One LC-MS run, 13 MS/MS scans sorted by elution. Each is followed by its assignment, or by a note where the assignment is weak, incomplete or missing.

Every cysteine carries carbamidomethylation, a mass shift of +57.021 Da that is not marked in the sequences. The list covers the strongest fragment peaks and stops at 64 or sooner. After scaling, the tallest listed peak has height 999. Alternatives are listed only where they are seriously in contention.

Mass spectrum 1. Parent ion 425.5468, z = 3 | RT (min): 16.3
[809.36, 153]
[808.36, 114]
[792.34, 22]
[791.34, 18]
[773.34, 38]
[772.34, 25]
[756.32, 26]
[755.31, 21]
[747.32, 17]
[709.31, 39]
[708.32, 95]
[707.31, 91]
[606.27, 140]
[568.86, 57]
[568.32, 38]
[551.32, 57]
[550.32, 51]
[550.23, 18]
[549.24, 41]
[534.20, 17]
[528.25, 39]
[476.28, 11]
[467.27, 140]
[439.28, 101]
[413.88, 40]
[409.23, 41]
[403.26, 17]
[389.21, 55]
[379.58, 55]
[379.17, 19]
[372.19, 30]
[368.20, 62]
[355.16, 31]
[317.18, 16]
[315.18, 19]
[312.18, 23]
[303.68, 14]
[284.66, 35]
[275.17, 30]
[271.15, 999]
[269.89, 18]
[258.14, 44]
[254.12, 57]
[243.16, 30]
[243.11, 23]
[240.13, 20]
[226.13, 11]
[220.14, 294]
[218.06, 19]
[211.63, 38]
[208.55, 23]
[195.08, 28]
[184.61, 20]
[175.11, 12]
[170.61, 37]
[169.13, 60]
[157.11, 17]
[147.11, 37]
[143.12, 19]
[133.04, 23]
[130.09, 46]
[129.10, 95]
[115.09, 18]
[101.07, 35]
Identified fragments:
- y1, 147.11
- y2, 275.17
- y3, 389.21
- y4, 549.24
- y5, 606.27
- y6, 707.31
- y7, 808.36
- b2, 271.15
- b3, 368.20
- b3²⁺, 184.61
- b4, 467.27
- b5, 568.32
- b5²⁺, 284.66
- y1-H2O, 129.10
- y1-NH3, 130.09
- y2-NH3, 258.14
- y3-NH3, 372.19
- y7-NH3, 791.34
- b2-NH3, 254.12
- a2, 243.16
- a4, 439.28
- internal-GC, 218.06
- internal-NQ, 243.11
- immonium Q, 101.07
- immonium C(cam), 133.04
Candidate sequences:
- RNPVTTGCNQK (near certain)

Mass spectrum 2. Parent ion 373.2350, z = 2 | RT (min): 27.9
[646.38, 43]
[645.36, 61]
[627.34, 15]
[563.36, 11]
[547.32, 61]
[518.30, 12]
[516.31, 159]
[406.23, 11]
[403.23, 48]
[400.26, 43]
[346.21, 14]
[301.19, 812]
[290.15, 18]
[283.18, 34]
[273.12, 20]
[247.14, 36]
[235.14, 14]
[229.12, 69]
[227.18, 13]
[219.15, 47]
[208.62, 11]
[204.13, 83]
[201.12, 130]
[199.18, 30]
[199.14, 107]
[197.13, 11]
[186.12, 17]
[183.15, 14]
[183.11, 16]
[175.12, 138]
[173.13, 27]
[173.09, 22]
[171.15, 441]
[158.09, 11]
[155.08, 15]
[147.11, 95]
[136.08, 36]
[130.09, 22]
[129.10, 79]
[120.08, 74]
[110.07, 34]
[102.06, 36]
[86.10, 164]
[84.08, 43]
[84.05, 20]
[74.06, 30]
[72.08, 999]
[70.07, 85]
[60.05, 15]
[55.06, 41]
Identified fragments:
- y1, 147.11
- y2, 204.13
- y3, 301.19
- y4, 400.26
- y5, 547.32
- b2, 199.14
- b3, 346.21
- y1-H2O, 129.10
- y1-NH3, 130.09
- y2-H2O, 186.12
- y3-H2O, 283.18
- a2, 171.15
- internal-PG, 155.08
- internal-VP, 197.13
- internal-VF-CO, 219.15
- internal-VF, 247.14
- immonium P, 70.07
- immonium V, 72.08
- immonium K-NH3, 84.08
- immonium F, 120.08
Candidate sequences:
- VVFVPGK (near certain)

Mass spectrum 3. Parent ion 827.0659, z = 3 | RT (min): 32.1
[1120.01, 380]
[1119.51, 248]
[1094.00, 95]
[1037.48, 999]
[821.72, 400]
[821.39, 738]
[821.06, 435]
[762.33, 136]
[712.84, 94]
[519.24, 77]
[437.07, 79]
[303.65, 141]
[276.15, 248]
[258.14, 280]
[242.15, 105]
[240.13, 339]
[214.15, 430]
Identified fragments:
- y2, 276.15
- y9, 1037.48
- y9²⁺, 519.24
- y21²⁺, 1119.51
- b2, 242.15
- y2-H2O, 258.14
- b21-NH3²⁺, 1094.00
- a2, 214.15
- precursor-H2O³⁺, 821.06
- precursor-NH3³⁺, 821.39
- y21²⁺+i, 1120.01
Candidate sequences:
- QIGEEKADGTGVEKPGDYTLDEK (toss-up)

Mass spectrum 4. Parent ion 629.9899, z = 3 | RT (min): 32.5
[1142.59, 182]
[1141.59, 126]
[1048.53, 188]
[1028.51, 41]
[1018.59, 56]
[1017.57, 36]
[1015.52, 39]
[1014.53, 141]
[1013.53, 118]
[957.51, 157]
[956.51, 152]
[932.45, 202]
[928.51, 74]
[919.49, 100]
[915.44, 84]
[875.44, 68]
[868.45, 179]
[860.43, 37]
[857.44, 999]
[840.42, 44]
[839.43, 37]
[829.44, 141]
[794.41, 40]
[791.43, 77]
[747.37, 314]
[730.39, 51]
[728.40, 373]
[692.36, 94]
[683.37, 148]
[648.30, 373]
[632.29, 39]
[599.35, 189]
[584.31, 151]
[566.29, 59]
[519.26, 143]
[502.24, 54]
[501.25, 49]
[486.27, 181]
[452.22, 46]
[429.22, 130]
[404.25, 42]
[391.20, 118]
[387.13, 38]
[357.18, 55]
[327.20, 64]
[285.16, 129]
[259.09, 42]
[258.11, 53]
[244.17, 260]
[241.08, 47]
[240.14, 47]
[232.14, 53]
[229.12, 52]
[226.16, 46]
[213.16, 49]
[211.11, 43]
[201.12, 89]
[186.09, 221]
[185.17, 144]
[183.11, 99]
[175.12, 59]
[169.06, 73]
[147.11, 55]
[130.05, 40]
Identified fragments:
- y1, 147.11
- y2, 244.17
- y3, 391.20
- y4, 519.26
- y5, 648.30
- y6, 747.37
- y7, 875.44
- y8, 932.45
- b4, 486.27
- b5, 599.35
- b6, 728.40
- b7, 857.44
- b7²⁺, 429.22
- b8, 956.51
- b9, 1013.53
- b10, 1141.59
- y2-H2O, 226.16
- y3-CH4SO, 327.20
- y4-H2O, 501.25
- y4-NH3, 502.24
- y5-CH4SO, 584.31
- y6-CH4SO, 683.37
- y8-CH4SO, 868.45
- y8-NH3, 915.44
- b7-H2O, 839.43
- a7, 829.44
- a8, 928.51
- internal-GQ, 186.09
- internal-DL-CO, 201.12
- internal-DL, 229.12
- internal-EE-H2O, 241.08
- internal-EQ, 258.11
- internal-EE, 259.09
- internal-VGQ, 285.16
- internal-QVE, 357.18
- b8+i, 957.51
- b9+i, 1014.53
Candidate sequences:
- LRTDLEEVGQVEQM(ox)PK (near certain)

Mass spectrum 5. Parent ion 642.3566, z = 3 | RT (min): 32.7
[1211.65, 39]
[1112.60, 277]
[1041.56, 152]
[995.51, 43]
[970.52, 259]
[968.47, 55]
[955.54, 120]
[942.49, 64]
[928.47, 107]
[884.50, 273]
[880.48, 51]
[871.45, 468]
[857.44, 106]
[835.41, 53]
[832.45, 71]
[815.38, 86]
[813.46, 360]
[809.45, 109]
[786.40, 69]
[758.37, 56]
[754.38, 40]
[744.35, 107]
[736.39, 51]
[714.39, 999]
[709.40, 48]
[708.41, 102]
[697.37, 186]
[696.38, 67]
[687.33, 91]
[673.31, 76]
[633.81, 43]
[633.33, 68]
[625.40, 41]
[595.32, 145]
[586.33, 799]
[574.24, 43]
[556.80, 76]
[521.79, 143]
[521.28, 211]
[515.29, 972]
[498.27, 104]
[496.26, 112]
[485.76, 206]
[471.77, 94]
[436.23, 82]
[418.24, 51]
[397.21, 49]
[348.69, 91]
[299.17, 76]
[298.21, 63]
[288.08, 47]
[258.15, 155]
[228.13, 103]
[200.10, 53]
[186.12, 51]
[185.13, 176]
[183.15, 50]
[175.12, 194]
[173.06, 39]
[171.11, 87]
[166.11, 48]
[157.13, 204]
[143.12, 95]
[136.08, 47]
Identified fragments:
- y1, 175.12
- y4, 418.24
- y5, 515.29
- y5²⁺, 258.15
- y6, 586.33
- y7, 714.39
- y8, 813.46
- y9, 884.50
- y10, 955.54
- b2, 185.13
- b3, 298.21
- b9, 871.45
- b9²⁺, 436.23
- b10, 970.52
- b10²⁺, 485.76
- b11, 1041.56
- b11²⁺, 521.28
- b12, 1112.60
- b12²⁺, 556.80
- y5-NH3, 498.27
- y7-H2O, 696.38
- y7-NH3, 697.37
- y7-H2O²⁺, 348.69
- a2, 157.13
- internal-IG-CO, 143.12
- internal-IG, 171.11
- internal-GD, 173.06
- internal-GK, 186.12
- internal-QA, 200.10
- internal-VQ, 228.13
- internal-AVQ, 299.17
Candidate sequences:
- ALIGKSEGDVAAVQAPSGVR (near certain)

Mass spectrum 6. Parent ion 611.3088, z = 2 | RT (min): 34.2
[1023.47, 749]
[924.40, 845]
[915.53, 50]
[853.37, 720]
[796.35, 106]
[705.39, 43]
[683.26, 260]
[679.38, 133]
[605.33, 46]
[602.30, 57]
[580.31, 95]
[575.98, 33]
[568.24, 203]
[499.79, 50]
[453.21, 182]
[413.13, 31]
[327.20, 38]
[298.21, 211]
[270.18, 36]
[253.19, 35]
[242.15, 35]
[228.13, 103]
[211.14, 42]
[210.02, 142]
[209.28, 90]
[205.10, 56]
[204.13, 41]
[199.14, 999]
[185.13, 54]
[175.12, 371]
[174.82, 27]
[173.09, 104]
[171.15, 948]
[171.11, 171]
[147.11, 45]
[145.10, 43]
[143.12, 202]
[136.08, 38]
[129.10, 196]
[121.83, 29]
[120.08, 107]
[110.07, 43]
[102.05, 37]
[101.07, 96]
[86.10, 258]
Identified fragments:
- y1, 175.12
- y3, 453.21
- y4, 568.24
- y5, 683.26
- y6, 796.35
- y7, 853.37
- y8, 924.40
- y9, 1023.47
- b2, 199.14
- b3, 298.21
- a2, 171.15
- precursor-H2O²⁺, 602.30
- internal-VA-CO, 143.12
- internal-VA, 171.11
- internal-VAG, 228.13
- internal-AGI, 242.15
- internal-VVAG, 327.20
- immonium L/I, 86.10
- immonium Y, 136.08
Candidate sequences:
- VVVAGIDDYDR (near certain)

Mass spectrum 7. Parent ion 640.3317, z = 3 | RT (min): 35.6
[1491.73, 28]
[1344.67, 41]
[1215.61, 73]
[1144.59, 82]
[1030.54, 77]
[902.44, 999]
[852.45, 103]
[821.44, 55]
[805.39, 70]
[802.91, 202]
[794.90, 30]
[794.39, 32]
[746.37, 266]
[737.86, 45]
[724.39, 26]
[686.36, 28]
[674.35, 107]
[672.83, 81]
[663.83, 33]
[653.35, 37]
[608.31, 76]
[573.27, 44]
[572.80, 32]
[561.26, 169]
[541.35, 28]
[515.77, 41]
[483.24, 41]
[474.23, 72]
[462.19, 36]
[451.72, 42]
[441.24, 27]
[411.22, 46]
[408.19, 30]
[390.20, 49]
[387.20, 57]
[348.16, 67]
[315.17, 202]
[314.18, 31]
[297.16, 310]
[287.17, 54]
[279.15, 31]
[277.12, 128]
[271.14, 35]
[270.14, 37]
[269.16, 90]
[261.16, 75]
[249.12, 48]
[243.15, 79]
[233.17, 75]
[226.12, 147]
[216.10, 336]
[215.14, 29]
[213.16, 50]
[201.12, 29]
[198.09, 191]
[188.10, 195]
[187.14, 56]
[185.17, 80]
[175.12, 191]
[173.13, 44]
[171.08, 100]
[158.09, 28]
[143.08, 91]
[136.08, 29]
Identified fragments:
- y1, 175.12
- y3, 387.20
- y4, 474.23
- y5, 561.26
- y6, 674.35
- y7, 805.39
- y8, 902.44
- y8²⁺, 451.72
- y9, 1030.54
- y9²⁺, 515.77
- y10, 1144.59
- y10²⁺, 572.80
- y11, 1215.61
- y11²⁺, 608.31
- y12, 1344.67
- y12²⁺, 672.83
- y13, 1491.73
- y13²⁺, 746.37
- y14²⁺, 802.91
- y15²⁺, 852.45
- b2, 216.10
- b3, 315.17
- y1-NH3, 158.09
- y12-H2O²⁺, 663.83
- y13-NH3²⁺, 737.86
- y14-NH3²⁺, 794.39
- b2-H2O, 198.09
- b3-H2O, 297.16
- b4-NH3, 411.22
- b6-H2O, 686.36
- a2, 188.10
- a3, 287.17
- internal-TV-CO, 173.13
- internal-VI-CO, 185.17
- internal-TV, 201.12
- internal-VI, 213.16
- internal-IF-CO, 233.17
- internal-NK, 243.15
- internal-FE-CO, 249.12
- internal-IF, 261.16
- internal-FE, 277.12
- internal-FEA, 348.16
- internal-IFE, 390.20
Candidate sequences:
- NTVIFEANKPMLSSPDR (near certain)

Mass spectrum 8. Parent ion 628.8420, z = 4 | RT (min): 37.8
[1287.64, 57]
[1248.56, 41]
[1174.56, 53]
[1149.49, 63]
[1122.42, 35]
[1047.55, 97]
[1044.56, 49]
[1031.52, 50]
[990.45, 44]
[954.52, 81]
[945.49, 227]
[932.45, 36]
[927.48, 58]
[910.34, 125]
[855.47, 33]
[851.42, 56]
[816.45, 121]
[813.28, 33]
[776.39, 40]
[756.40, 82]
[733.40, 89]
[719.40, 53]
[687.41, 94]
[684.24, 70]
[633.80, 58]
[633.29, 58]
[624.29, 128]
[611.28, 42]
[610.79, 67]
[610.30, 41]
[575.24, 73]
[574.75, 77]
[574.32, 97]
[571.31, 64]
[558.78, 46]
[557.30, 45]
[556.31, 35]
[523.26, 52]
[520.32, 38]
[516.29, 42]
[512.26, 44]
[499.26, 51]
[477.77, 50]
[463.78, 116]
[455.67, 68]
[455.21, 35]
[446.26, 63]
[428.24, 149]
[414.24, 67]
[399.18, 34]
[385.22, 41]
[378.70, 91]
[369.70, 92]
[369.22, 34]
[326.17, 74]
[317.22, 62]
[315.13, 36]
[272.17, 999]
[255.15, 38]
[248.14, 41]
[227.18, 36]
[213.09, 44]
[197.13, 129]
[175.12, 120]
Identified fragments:
- y1, 175.12
- y2, 272.17
- y7, 851.42
- y9, 1047.55
- b3, 385.22
- b4, 499.26
- b6, 756.40
- b6²⁺, 378.70
- b7, 855.47
- b7²⁺, 428.24
- b8²⁺, 477.77
- b13²⁺, 733.40
- y2-NH3, 255.15
- b6-H2O²⁺, 369.70
- b17-H2O²⁺, 954.52
- internal-PV, 197.13
- internal-DP, 213.09
- internal-GFGH, 399.18
- internal-PVYTI, 574.32
Candidate sequences:
- RVENKEVVIGFGHPVYTISDPR (very likely)

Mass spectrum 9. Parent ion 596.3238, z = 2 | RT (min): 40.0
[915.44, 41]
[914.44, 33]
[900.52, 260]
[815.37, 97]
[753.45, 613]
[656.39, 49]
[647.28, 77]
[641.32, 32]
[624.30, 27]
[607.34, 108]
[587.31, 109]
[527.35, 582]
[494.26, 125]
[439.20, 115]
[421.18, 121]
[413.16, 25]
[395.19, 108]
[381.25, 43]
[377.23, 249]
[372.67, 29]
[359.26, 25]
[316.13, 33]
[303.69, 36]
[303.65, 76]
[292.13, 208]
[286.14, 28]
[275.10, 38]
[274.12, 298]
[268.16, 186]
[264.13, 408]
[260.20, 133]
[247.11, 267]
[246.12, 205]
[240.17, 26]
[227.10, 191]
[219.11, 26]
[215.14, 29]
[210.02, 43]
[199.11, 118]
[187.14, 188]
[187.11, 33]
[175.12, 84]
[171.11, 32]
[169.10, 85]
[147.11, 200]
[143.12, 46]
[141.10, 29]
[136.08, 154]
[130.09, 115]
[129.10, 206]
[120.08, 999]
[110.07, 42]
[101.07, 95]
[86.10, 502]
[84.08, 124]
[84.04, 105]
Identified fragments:
- y1, 147.11
- y2, 260.20
- y3, 359.26
- y5, 527.35
- y6, 656.39
- y7, 753.45
- y7²⁺, 377.23
- y8, 900.52
- b2, 292.13
- b3, 439.20
- y1-H2O, 129.10
- y1-NH3, 130.09
- b2-H2O, 274.12
- b2-NH3, 275.10
- b3-H2O, 421.18
- b5-H2O, 647.28
- b7-H2O, 815.37
- b8-H2O, 914.44
- a1, 101.07
- a2, 264.13
- precursor-H2O²⁺, 587.31
- internal-PA-CO, 141.10
- internal-AV-CO, 143.12
- internal-PA, 169.10
- internal-AV, 171.11
- internal-PE-CO, 199.11
- internal-PE, 227.10
- internal-PAV, 268.16
- internal-PAVL, 381.25
- internal-PEPA, 395.19
- internal-PEPAV, 494.26
- internal-PEPAVL, 607.34
- immonium E-H2O, 84.04
- immonium K-NH3, 84.08
- immonium L/I, 86.10
- immonium F, 120.08
- immonium Y, 136.08
Candidate sequences:
- QYFPEPAVLK (near certain)

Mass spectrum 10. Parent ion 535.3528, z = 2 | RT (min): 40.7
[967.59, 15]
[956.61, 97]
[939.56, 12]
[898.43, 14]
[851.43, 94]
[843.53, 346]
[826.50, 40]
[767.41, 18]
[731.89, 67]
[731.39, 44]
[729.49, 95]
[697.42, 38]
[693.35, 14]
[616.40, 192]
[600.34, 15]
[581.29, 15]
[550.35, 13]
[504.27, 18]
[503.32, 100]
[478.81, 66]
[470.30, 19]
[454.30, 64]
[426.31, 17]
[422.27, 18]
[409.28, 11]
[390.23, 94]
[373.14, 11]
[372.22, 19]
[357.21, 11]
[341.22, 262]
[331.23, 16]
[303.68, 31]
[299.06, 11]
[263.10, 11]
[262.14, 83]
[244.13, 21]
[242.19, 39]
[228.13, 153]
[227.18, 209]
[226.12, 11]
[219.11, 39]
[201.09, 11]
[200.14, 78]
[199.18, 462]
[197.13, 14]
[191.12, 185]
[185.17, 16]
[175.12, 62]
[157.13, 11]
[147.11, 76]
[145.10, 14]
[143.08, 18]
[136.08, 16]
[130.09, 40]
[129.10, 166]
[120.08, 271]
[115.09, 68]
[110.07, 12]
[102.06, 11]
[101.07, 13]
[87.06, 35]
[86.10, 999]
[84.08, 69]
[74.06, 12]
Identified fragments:
- y1, 147.11
- y2, 262.14
- y3, 390.23
- y4, 503.32
- y5, 616.40
- y6, 729.49
- y7, 843.53
- y7²⁺, 422.27
- y8, 956.61
- y8²⁺, 478.81
- b2, 227.18
- b3, 341.22
- b4, 454.30
- y1-H2O, 129.10
- y1-NH3, 130.09
- y2-H2O, 244.13
- y3-H2O, 372.22
- y7-NH3, 826.50
- y8-NH3²⁺, 470.30
- a2, 199.18
- a4, 426.31
- internal-LN-CO, 200.14
- internal-LN, 228.13
- internal-LK, 242.19
- internal-LKD, 357.21
- immonium K-NH3, 84.08
- immonium L/I, 86.10
- immonium N, 87.06
Candidate sequences:
- ILNILLKDK (near certain)

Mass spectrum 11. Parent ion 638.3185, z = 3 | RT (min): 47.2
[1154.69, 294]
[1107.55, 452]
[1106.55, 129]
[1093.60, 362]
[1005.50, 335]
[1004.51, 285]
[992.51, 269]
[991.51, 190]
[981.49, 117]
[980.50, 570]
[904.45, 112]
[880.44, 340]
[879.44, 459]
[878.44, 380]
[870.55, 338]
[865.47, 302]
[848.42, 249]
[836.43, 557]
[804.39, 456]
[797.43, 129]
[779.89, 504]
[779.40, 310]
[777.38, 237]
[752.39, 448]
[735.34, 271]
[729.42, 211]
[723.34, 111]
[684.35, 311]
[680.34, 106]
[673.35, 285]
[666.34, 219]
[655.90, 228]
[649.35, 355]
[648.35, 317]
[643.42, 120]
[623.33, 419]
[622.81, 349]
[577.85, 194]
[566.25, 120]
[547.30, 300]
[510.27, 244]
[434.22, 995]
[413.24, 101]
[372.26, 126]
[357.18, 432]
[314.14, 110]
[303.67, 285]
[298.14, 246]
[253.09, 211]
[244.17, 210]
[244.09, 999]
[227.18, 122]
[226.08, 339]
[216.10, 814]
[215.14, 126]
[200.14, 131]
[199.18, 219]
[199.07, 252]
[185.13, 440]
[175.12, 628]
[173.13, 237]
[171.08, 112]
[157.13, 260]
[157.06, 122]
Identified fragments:
- y1, 175.12
- y4, 434.22
- y5, 547.30
- y6, 648.35
- y7, 777.38
- y8, 878.44
- y9, 991.51
- y10, 1106.55
- b2, 244.09
- b3, 357.18
- b15²⁺, 804.39
- b2-H2O, 226.08
- a2, 216.10
Candidate sequences:
- NELLEAHDITETIGAMR (near certain)

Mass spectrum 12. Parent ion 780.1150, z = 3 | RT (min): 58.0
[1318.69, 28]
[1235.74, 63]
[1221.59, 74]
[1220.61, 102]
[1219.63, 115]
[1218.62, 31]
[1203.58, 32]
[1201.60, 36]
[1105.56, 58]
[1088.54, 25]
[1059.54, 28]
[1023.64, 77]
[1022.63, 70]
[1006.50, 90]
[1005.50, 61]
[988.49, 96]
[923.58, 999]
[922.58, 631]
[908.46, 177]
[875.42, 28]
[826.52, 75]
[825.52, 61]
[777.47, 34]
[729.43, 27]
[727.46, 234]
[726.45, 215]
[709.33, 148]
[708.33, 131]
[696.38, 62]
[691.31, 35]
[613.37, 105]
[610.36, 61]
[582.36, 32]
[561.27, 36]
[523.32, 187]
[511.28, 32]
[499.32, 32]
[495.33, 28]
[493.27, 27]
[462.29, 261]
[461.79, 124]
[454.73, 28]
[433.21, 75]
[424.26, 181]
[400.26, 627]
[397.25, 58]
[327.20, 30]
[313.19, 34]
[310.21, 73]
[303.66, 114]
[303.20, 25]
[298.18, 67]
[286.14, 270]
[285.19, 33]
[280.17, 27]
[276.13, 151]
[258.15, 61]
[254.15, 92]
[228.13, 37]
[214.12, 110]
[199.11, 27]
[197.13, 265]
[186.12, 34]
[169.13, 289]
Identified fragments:
- y3, 303.20
- y4, 400.26
- y5, 499.32
- y6, 613.37
- y7, 726.45
- y8, 825.52
- y9, 922.58
- y9²⁺, 461.79
- b3, 286.14
- b4, 433.21
- b5, 561.27
- b6, 708.33
- b9, 1005.50
- b12, 1218.62
- y3-H2O, 285.19
- b6-NH3, 691.31
- b9-NH3, 988.49
- b12-NH3, 1201.60
- a3, 258.15
- internal-VGG, 214.12
- internal-VPG, 254.15
- internal-PTV-H2O, 280.17
- internal-PTV, 298.18
- internal-PVI, 310.21
- internal-VVGG, 313.19
- internal-VIN, 327.20
- internal-PTVV, 397.25
- internal-PVIN, 424.26
- internal-PVINV, 523.32
Candidate sequences:
- DGLFQFPTVVGGVVPVINVPGVK (near certain)

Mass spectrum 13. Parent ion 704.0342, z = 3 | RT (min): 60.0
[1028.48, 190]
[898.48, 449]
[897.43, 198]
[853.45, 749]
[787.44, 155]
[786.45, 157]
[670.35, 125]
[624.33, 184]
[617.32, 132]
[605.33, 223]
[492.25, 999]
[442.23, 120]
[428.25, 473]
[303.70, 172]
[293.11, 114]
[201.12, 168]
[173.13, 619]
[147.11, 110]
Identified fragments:
- y1, 147.11
- y4, 492.25
- y5, 605.33
- y7, 897.43
- y8, 1028.48
- b2, 201.12
- y4-CH4SO, 428.25
- b6-H2O, 624.33
- a2, 173.13
- internal-YE, 293.11
- internal-IEQA, 442.23
Candidate sequences:
- SIIEQALLDVMYELPTM(ox)K (very likely)

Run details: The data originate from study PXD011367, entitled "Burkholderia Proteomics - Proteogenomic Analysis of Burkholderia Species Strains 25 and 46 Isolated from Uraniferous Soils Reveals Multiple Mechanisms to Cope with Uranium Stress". Taxon: Burkholderia sp. H5.7(2011). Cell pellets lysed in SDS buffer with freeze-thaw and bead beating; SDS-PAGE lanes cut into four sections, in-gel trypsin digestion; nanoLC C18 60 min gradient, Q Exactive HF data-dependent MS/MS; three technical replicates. Recorded for this sample: strain: SRS-46; genome: SAMN08567954; material: cells; treatment: untreated (no uranium); dose: 0 µM uranium; time: 1 day; medium: 4 M medium with 0.04% yeast extract. The peptides come from proteins digested with trypsin.